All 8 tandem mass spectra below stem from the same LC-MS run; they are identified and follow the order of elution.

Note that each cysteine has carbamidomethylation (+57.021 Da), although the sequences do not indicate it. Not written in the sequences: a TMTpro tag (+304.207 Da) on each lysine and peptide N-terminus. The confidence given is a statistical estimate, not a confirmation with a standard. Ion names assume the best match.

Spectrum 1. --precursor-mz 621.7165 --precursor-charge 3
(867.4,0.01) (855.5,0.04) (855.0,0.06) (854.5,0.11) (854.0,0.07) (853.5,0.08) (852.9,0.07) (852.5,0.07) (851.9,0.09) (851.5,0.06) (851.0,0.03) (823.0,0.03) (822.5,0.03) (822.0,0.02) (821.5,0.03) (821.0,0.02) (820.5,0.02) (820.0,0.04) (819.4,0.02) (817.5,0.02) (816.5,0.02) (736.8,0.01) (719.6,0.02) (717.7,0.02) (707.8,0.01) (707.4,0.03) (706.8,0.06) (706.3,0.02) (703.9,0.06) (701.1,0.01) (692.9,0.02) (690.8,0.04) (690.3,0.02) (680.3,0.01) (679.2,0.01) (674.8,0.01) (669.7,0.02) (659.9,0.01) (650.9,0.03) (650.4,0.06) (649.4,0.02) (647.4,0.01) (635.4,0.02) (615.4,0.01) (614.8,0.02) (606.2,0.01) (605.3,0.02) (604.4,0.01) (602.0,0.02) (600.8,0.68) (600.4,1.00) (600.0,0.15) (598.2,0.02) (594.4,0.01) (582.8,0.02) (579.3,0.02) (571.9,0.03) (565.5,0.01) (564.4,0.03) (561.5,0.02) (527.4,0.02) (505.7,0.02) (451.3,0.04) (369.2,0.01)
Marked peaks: [(853.5, "y5")]
Sequence: KLCM(ox)AALK
Chance of being right: 0.90
Runners-up: -
Mods: oxidation on M4
Cleavages seen: 1 of 7
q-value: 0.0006

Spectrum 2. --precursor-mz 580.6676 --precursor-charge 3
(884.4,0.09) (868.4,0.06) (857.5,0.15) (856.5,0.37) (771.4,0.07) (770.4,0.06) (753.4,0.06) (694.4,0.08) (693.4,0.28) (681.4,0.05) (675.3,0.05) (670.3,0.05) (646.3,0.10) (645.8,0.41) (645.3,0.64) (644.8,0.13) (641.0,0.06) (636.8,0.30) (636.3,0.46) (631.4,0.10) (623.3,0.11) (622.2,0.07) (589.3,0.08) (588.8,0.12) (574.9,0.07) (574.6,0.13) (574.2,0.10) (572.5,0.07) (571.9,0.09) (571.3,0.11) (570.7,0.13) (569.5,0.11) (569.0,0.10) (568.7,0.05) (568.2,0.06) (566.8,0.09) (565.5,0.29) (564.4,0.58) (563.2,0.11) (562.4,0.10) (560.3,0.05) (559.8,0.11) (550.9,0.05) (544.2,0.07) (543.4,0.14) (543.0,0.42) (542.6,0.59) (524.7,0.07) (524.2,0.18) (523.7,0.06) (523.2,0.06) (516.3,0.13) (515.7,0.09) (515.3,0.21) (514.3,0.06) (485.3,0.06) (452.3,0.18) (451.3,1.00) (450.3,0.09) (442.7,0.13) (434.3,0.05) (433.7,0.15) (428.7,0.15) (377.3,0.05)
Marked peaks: [(451.3, "y1"), (645.3, "b8^2"), (564.4, "y2"), (636.3, "b8-H2O^2"), (856.5, "y4"), (565.5, "y2 isotope"), (693.4, "y3"), (452.3, "y1 isotope"), (524.2, "b6^2"), (857.5, "y4 isotope"), (428.7, "y4^2"), (442.7, "b5^2"), (588.8, "b7^2"), (571.3, "y7^2 or a2"), (884.4, "b5"), (694.4, "y3 isotope"), (771.4, "b4"), (485.3, "y5^2"), (753.4, "b4-H2O"), (670.3, "b3")]
Sequence: MYATIYELK
Chance of being right: 0.99
Runners-up: -
Mods: only the fixed ones
Cleavages seen: 6 of 8
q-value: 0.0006

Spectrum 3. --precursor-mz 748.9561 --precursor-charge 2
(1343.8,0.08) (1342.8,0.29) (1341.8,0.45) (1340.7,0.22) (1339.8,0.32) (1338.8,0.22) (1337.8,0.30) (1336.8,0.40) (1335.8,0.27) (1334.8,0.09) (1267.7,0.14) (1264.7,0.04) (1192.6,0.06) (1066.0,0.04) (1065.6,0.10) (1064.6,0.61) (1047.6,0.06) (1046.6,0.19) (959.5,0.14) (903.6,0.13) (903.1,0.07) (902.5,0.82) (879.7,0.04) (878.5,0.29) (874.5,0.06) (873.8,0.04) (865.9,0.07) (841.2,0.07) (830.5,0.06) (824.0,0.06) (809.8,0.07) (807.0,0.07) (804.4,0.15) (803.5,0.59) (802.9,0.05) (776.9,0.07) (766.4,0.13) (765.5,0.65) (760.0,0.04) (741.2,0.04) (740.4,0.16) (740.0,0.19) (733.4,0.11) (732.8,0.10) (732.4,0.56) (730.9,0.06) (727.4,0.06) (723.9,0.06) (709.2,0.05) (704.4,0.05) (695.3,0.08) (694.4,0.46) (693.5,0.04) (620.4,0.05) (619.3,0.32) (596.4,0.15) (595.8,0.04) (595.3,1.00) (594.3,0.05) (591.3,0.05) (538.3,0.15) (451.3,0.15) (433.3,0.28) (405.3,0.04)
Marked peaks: [(595.3, "y3"), (902.5, "b5"), (765.5, "y5"), (1064.6, "y7"), (803.5, "b4"), (732.4, "b3"), (694.4, "y4"), (619.3, "b2"), (878.5, "y6"), (433.3, "b1"), (740.0, "precursor-H2O^2"), (1046.6, "b7"), (451.3, "y1"), (538.3, "y2"), (804.4, "b4 isotope"), (959.5, "b6"), (766.4, "y5 isotope"), (1065.6, "y7 isotope"), (695.3, "y4 isotope"), (874.5, "a5"), (620.4, "b2 isotope"), (704.4, "a3"), (591.3, "a2"), (879.7, "y6 isotope"), (405.3, "a1")]
Sequence: QWLAVGSK
Chance of being right: 0.99
Runners-up: -
Mods: only the fixed ones
Cleavages seen: 7 of 7
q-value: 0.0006

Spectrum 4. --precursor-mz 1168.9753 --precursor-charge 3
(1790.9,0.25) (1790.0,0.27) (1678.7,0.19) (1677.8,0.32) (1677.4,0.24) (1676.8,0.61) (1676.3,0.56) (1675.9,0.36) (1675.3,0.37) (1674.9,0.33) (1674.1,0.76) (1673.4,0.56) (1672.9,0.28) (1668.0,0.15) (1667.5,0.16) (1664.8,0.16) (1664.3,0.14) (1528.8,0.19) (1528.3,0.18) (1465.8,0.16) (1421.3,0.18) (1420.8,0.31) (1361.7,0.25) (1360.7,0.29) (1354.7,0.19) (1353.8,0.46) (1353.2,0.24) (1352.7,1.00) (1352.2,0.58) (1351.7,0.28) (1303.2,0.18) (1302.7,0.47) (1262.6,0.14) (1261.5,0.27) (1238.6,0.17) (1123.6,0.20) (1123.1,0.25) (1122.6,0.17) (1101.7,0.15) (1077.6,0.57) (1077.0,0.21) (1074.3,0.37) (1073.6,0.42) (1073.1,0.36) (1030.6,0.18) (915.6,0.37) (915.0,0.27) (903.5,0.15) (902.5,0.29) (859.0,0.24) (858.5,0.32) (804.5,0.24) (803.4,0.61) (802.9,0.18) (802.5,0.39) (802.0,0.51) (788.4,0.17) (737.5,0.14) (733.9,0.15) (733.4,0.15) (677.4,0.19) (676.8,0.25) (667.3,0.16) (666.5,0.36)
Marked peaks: [(1352.7, "b6"), (803.4, "y4"), (1676.8, "y12"), (802.0, "b8^2"), (1302.7, "b17^2"), (1073.6, "b13^2"), (666.5, "y3"), (858.5, "b9^2"), (1420.8, "b19^2"), (1360.7, "y9"), (902.5, "y5"), (1351.7, "b18^2"), (1261.5, "y8"), (915.0, "b10^2"), (1790.0, "y13"), (1123.1, "b14^2"), (1790.9, "y13 isotope"), (1361.7, "y9 isotope"), (804.5, "y4 isotope"), (1077.0, "y16^2"), (1030.6, "y6"), (1238.6, "b16^2"), (1465.8, "b7"), (667.3, "y3 isotope"), (733.9, "b7^2"), (1101.7, "y7"), (903.5, "y5 isotope"), (1262.6, "y8 isotope"), (737.5, "b1")]
Sequence: KLQCVDLHIISNDVCAQVHSQK
Chance of being right: 0.99
Runners-up: -
Mods: only the fixed ones
Cleavages seen: 13 of 21
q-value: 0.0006

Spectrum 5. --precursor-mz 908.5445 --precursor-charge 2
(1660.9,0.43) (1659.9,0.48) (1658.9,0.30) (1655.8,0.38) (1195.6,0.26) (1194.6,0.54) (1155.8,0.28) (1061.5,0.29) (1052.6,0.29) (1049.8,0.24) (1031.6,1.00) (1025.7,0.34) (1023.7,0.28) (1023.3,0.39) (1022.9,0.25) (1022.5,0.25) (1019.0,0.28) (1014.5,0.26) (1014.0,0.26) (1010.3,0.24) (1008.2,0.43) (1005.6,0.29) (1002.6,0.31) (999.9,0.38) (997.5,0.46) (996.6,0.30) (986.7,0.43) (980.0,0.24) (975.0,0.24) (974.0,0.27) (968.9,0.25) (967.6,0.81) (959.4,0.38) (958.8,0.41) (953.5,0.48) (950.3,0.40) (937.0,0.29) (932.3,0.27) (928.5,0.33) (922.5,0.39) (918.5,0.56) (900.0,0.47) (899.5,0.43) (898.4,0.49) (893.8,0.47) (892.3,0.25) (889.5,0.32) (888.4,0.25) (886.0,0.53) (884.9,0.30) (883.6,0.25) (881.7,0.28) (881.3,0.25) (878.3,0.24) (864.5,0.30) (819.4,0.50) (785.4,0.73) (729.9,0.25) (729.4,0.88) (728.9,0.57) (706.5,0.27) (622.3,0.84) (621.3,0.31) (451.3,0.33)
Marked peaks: [(1031.6, "b7"), (622.3, "y3"), (785.4, "y4"), (918.5, "b6"), (1194.6, "b8"), (819.4, "b5"), (898.4, "y5"), (997.5, "y6"), (451.3, "y1"), (706.5, "b4"), (1195.6, "b8 isotope"), (1014.5, "b7-NH3")]
Sequence: SLNSLVLYGNK
Chance of being right: 0.99
Runners-up: -
Mods: only the fixed ones
Cleavages seen: 6 of 10
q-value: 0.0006

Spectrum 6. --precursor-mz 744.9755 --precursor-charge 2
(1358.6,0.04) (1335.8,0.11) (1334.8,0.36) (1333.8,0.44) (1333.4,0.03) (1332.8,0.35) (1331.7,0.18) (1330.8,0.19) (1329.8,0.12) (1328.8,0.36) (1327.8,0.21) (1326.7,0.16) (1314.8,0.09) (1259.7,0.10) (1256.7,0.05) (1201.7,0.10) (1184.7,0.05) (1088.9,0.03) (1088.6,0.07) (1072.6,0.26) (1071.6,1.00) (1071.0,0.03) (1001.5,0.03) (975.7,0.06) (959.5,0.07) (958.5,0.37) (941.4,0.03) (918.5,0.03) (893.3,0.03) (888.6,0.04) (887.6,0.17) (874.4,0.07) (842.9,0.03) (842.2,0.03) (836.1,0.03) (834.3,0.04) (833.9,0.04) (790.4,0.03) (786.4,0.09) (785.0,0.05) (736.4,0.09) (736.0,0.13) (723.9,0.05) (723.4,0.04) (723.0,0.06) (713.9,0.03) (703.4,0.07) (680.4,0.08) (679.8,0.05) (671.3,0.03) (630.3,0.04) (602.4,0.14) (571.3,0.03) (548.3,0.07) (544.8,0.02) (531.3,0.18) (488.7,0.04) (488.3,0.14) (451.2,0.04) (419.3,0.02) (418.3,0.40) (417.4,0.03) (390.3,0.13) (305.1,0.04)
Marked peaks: [(1071.6, "y10"), (418.3, "b1"), (958.5, "y9"), (1072.6, "y10 isotope"), (531.3, "b2"), (887.6, "y8"), (602.4, "b3"), (390.3, "a1"), (736.0, "precursor-H2O^2"), (1201.7, "b9"), (1314.8, "b10"), (786.4, "y7"), (959.5, "y9 isotope"), (1088.6, "b8"), (703.4, "b4"), (975.7, "b7"), (1184.7, "b9-NH3"), (888.6, "y8 isotope"), (571.3, "y5"), (918.5, "b6"), (941.4, "y9-NH3"), (790.4, "b5"), (419.3, "b1 isotope")]
Sequence: IIATSQGLLIR
Chance of being right: 0.99
Runners-up: -
Mods: only the fixed ones
Cleavages seen: 10 of 10
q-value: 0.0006

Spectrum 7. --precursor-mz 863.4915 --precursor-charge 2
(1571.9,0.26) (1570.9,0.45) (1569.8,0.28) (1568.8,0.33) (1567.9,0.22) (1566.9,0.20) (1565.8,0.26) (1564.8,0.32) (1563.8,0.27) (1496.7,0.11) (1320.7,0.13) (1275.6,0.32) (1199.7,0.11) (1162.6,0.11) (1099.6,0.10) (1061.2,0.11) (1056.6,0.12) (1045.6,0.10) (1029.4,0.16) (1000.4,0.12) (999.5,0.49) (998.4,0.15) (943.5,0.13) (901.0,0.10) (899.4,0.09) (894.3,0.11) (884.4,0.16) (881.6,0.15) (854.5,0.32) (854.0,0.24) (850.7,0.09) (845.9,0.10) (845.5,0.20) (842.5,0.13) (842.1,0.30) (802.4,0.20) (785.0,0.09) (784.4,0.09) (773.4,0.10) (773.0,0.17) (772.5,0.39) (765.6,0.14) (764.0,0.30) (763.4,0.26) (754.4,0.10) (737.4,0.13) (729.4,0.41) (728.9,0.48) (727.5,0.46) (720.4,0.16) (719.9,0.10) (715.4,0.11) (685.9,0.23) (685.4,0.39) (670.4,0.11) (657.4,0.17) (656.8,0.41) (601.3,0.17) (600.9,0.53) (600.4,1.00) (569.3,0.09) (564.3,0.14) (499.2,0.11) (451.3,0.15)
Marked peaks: [(999.5, "b6"), (727.5, "y3"), (1275.6, "b8"), (854.5, "precursor-H2O^2"), (884.4, "b5"), (451.3, "y1"), (564.3, "y2"), (943.5, "y5"), (1320.7, "y8"), (842.5, "y4"), (1056.6, "y6"), (1000.4, "b6 isotope"), (1162.6, "b7"), (670.4, "b3"), (569.3, "b2")]
Sequence: TYTLTDYLK
Chance of being right: 0.90
Runners-up: -
Mods: only the fixed ones
Cleavages seen: 8 of 8
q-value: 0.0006

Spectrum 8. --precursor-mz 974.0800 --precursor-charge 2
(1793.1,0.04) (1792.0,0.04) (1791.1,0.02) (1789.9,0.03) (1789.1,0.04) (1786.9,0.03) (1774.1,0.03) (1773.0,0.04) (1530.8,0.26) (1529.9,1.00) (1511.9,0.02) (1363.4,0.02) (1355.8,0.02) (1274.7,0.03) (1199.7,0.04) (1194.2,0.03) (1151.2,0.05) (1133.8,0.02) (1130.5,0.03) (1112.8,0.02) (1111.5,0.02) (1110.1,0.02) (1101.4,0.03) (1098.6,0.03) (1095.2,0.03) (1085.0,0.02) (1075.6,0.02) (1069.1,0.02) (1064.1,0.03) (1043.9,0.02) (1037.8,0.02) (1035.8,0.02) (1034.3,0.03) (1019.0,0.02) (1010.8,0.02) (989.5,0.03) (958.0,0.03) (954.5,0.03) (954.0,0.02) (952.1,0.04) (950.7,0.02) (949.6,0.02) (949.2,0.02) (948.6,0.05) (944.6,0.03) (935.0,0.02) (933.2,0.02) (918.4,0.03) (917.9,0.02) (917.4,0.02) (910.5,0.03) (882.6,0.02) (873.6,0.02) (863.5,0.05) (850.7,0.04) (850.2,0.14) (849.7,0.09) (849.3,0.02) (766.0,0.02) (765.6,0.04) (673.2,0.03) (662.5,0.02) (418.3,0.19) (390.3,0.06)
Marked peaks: [(1529.9, "y14"), (1530.8, "y14 isotope"), (418.3, "b1"), (390.3, "a1"), (863.5, "y7"), (1773.0, "b14"), (1199.7, "y10-H2O"), (765.6, "y14^2"), (954.5, "b7-NH3"), (1774.1, "b14 isotope"), (1274.7, "y11"), (1511.9, "y14-H2O")]
Sequence: IPGTGQLIFTIVIDR
Chance of being right: 0.90
Runners-up: -
Mods: only the fixed ones
Cleavages seen: 4 of 14
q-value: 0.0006
Taxon: Macaca mulatta

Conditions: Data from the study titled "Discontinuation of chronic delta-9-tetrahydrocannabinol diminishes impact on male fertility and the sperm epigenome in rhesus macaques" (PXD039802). The sample derives from Macaca mulatta. Sample details: run type: fraction series; material: seminal fluid; mixed conditions: pre-THC, moderate THC, heavy THC and post-discontinuation samples plus pooled reference. Peptides were generated by digestion with trypsin. Analysis was carried out on Orbitrap Fusion. Fragment m/z values are accurate only to about 0.5.